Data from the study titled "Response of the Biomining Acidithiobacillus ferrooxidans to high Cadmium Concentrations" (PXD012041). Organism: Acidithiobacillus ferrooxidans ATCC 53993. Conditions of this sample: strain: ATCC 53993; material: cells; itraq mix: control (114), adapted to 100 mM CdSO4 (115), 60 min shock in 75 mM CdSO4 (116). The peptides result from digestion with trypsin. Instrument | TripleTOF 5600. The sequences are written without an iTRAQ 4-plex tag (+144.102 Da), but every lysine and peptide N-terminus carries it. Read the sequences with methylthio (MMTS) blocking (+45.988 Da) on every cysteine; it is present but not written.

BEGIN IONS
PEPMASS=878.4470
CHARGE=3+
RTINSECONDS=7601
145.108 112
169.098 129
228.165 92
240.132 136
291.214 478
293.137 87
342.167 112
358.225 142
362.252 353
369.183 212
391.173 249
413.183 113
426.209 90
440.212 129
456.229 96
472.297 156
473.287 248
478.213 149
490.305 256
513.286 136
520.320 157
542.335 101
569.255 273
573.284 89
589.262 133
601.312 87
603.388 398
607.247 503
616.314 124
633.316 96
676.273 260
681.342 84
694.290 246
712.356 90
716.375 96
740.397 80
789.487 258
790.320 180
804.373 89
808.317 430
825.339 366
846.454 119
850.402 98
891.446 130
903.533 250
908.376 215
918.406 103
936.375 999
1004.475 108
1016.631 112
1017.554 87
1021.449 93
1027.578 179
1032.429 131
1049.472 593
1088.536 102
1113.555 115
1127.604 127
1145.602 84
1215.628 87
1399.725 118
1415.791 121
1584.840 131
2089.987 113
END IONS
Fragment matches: y1 (291.214), y2 (362.252), y3 (490.305), y4 (603.388), y6 (789.487), y7 (903.533), y8 (1016.631), y14 (1584.840), b2 (391.173), b3 (478.213), b4 (607.247), b5 (694.290), b6 (808.317), b7 (936.375), b8 (1049.472), y3-H2O (472.297), y3-NH3 (473.287), y12-NH3 (1399.725), y20-NH3^2+ (1113.555), b5-H2O (676.273), b6-H2O (790.320), b8-NH3 (1032.429), int PAA (240.132), int PAAEA (440.212), int PAAEAE (569.255), intact tag (145.108)
Ranking:
1. MDSESNQIPAAEAELNSVIQAK [very strong, 99%]
Mods: only the fixed ones
Calculated mass: 2632.3258 Da
Mass error: -2.5 ppm
Matched intensity: 61%
Backbone bonds with an ion: 14 of 21
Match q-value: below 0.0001
Source protein: Ancillary SecYEG translocon subunit (DN052_16090, A0A2W1KBH7)
Residues: 91-112
Protein's organism: Acidithiobacillus ferrooxidans
Precursor neutral mass: 2632.319 Da
Residues the ladder does not order: M1-D2, P9-E14, S17-V18